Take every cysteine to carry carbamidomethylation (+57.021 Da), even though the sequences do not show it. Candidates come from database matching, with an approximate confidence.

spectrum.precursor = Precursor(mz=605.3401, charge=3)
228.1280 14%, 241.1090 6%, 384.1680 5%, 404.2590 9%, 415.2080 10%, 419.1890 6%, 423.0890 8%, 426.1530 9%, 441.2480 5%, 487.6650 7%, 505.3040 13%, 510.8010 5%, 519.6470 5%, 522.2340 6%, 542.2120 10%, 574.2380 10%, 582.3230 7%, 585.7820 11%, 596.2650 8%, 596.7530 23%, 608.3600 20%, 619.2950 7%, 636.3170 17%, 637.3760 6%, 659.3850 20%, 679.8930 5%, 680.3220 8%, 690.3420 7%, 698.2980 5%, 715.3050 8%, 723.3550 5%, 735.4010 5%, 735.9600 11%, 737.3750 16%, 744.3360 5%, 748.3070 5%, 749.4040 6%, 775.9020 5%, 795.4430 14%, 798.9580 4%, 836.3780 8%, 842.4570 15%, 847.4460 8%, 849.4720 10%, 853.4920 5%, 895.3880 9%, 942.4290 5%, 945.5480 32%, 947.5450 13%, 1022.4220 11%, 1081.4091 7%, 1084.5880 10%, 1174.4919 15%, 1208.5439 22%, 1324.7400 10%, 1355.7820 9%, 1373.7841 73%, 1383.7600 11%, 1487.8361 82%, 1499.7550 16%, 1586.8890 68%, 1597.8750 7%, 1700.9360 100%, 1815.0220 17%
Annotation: y17 at 1700.94; y15 at 1487.84; y14 at 1373.78; y16 at 1586.89; y9 at 945.55; y12^2 at 608.36; y17-NH3^2 at 842.46; y5 at 505.30; y14-H2O at 1355.78; y15-H2O^2 at 735.40; b4 at 441.25
Putative peptide: INVNGTAAKPVIMTASVK (0.90)
Modified residues: none
Formula: C79H140N22O24S
Calculated mass: 1813.0132 Da
Precursor error: -8.1 ppm
Cleavages seen: 7 of 17
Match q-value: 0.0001
Source protein: Hypothetical lipoprotein (Fjoh_0546, A5FMJ3)
Location: 99-116
Neutral mass: 1812.998 Da
Stretches of unproven order: G5-T6, A7-K9, P10-M13, T14-K18

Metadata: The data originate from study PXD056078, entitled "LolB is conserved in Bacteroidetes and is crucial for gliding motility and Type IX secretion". Sample from Flavobacterium johnsoniae. The digestion used trypsin. For these measurements the instrument was timsTOF Pro.